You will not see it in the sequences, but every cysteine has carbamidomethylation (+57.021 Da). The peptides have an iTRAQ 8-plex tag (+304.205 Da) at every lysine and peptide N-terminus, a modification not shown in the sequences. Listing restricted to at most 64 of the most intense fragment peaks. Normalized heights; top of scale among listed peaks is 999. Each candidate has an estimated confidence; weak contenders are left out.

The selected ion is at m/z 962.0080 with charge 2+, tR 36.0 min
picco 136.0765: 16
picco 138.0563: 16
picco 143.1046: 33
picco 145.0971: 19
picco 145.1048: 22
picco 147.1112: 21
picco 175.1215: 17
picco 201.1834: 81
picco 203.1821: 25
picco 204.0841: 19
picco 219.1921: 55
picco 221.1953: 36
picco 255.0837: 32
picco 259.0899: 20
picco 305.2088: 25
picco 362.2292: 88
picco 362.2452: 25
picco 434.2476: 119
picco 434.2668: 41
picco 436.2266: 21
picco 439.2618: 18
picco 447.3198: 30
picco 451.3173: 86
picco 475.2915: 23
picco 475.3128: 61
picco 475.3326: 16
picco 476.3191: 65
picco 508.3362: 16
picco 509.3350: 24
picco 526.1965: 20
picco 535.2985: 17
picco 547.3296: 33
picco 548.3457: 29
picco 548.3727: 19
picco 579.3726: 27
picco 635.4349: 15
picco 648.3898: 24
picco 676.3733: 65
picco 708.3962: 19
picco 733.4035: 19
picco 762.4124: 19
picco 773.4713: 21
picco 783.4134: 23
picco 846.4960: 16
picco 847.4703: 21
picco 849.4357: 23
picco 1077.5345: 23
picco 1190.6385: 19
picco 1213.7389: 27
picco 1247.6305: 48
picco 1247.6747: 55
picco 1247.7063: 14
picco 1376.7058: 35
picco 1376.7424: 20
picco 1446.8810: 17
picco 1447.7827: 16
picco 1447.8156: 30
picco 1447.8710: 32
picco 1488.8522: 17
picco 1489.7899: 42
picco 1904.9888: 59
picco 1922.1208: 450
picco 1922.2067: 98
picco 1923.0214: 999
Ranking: {"ELEGIDLSNIVSSSR": "90%"}
Modifications: only the fixed ones
Elemental formula: C74[13C]7H139N22[15N]O30
Calculated mass: 1922.0263 Da
Error: -12.9 ppm
Backbone bonds with an ion: 8 of 14
Residues whose order the peaks leave open: D6-L7, N9-S14
Fragment assignments: [(175.12, "y1"), (434.25, "b1"), (547.33, "b2"), (648.39, "a3"), (676.37, "b3"), (733.40, "b4"), (762.41, "y7"), (846.50, "b5"), (849.44, "y8"), (1077.53, "y10"), (1190.64, "y11"), (1247.67, "y12"), (1376.71, "y13"), (1489.79, "y14")]

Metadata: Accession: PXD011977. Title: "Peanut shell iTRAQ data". Sample: Arachis hypogaea. The proteins underwent trypsin digestion. Note that the instrument was TripleTOF 5600.